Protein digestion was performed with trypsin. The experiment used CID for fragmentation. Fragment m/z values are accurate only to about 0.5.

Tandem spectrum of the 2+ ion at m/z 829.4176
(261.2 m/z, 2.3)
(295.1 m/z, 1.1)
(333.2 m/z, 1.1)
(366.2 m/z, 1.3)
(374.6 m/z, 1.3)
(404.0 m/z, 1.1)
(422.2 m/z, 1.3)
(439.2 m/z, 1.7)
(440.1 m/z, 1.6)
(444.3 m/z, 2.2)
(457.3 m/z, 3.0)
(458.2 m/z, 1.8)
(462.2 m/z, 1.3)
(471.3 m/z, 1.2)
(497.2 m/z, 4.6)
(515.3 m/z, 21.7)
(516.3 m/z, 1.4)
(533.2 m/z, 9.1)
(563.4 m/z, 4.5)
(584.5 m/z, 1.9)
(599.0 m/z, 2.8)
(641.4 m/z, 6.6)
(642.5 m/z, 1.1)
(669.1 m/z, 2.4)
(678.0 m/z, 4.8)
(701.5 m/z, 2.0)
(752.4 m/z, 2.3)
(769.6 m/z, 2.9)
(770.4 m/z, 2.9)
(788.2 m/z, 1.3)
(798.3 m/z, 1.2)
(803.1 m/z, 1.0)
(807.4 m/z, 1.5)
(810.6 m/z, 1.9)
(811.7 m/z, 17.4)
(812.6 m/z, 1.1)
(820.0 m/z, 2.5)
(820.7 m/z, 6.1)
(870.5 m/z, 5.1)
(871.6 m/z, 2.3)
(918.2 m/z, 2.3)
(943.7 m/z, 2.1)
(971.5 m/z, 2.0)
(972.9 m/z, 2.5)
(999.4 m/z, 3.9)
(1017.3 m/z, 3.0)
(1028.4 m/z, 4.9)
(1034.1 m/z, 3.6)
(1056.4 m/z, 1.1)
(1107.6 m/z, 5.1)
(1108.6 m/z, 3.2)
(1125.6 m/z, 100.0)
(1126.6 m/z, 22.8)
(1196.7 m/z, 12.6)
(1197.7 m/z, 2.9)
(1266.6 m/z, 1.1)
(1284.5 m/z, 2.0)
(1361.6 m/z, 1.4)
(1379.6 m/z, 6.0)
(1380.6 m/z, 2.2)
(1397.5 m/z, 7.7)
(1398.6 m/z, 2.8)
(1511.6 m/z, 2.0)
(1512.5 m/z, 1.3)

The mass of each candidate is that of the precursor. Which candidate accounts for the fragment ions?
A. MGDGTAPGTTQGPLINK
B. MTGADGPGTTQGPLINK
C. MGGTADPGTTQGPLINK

Answer: A, MGDGTAPGTTQGPLINK. Ion matches (b and y): 21 for A, 17 for B and 17 for C.

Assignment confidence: 99%
Assignments:
261.2  y2
462.2  b5
515.3  b6-H2O or y10 2+
533.2  b6
563.4  y11 2+
599.0  y12 2+
641.4  y6
642.5  y6 13C
678.0  y14 2+
752.4  y7-NH3
769.6  y7
870.5  y8
871.6  y8 13C
999.4  b11-H2O
1017.3  b11
1028.4  y10
1107.6  y11-H2O
1125.6  y11
1126.6  y11 13C
1196.7  y12
1197.7  y12 13C
1266.6  b14-H2O
1379.6  b15-H2O
1397.5  b15
1398.6  b15 13C